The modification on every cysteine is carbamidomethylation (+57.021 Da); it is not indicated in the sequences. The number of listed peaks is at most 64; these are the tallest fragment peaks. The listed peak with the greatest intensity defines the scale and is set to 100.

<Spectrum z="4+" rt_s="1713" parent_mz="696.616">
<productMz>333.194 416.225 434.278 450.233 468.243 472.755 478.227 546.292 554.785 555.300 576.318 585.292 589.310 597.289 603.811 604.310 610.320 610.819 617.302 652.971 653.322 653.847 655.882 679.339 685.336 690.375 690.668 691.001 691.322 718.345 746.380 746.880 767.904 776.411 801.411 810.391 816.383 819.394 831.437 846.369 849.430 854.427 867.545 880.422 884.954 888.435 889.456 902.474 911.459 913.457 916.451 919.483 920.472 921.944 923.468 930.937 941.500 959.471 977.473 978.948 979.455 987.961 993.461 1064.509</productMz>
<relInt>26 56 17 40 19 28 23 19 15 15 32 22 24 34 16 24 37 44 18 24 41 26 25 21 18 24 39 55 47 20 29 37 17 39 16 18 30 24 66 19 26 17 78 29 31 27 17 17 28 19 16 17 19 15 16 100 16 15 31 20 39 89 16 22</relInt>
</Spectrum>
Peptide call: KYNVAPVSSPIEVQYAIAPGTAMVQK + a sodium ion in place of a proton (+21.982 Da) (site open)
Chance of being right: 0.40
Close rivals: none close
Precursor neutral mass: 2782.435 Da
Ions assigned:
- y8 2+, 416.23
- b5, 576.32
- b14 2+, 767.90
- y8, 831.44
- b15 2+, 849.43
- b16 2+, 884.95
- y9, 902.47
- y17 2+, 919.48
- b17 2+, 941.50

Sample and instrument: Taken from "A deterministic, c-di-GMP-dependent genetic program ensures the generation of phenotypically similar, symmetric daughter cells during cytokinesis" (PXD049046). Organism(s): Myxococcus xanthus. Sample conditions: material: cells; treatment: biotin 100 µM and cephalexin 35 µg/ml; time: 4 h; medium: 1% CTT liquid medium; extract: streptavidin enrichment of biotinylated proteins, on-bead tryptic digest. The peptides result from digestion with trypsin. Acquisition details: instrument Orbitrap Exploris 480, fragmentation HCD.